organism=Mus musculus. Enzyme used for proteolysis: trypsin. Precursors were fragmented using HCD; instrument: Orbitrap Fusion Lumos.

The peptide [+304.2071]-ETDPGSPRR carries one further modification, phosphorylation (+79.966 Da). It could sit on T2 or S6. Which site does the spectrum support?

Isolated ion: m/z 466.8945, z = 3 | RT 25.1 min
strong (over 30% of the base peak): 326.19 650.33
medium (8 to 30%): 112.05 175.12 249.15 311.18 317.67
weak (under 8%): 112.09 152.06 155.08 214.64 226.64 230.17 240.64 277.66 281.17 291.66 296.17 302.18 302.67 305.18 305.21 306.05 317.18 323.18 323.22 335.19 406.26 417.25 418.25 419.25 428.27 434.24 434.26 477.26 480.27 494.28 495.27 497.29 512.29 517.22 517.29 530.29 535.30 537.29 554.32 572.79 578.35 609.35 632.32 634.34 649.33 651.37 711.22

Take b2 at 535.30 and b3 at 650.33: this evidence fits S6 and not T2. The site turns out to be S6: [+304.2071]-ETDPGS[+79.9663]PRR.

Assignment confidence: 0.99
Assignments:
  175.12 y1
  428.27 y3
  214.64 y3^2
  434.26 b1
  535.30 b2
  650.33 b3
  497.29 y4-H3PO4
  249.15 y4-H3PO4^2
  554.32 y5-H3PO4
  277.66 y5-H3PO4^2
  651.37 y6-H3PO4
  326.19 y6-H3PO4^2
  517.29 b2-H2O
  632.32 b3-H2O
  406.26 a1
  434.24 prec-H3PO4^3
  155.08 internal PG
  112.09 imm(R-NH3)
  305.21 whole tag